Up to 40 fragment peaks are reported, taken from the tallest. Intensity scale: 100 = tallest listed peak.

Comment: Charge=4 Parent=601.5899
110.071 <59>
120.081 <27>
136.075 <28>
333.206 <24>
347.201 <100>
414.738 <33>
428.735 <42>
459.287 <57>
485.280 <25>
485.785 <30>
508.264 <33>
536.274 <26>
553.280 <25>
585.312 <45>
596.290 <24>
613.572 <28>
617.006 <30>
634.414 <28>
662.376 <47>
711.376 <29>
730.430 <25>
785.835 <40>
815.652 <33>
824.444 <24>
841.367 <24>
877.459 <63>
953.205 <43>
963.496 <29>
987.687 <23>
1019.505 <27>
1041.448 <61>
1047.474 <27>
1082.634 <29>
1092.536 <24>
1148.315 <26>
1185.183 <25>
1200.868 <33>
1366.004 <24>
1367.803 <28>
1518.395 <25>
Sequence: [TMTpro]-PGPHYLLPPIHEVIHSHR
Chance of being right: 80%
Neutral mass: 2402.330 Da
Peak identities: 536.274 (y4); 877.459 (y7); 459.287 (b2); 347.201 (b4(2+)); 428.735 (b5(2+)); 485.280 (b6(2+)); 1082.634 (b7); 110.071 (immonium H); 136.075 (immonium Y); 485.785 (b6(2+) iso1)

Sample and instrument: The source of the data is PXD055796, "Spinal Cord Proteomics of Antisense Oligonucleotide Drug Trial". The biological material was derived from Homo sapiens. Sample conditions: run type: fraction series; material: spinal cord tissue; extract: high-pH reversed-phase peptide fraction; fraction: 23. The protease here was trypsin. The instrument in this experiment was Orbitrap Astral; ions were fragmented by HCD.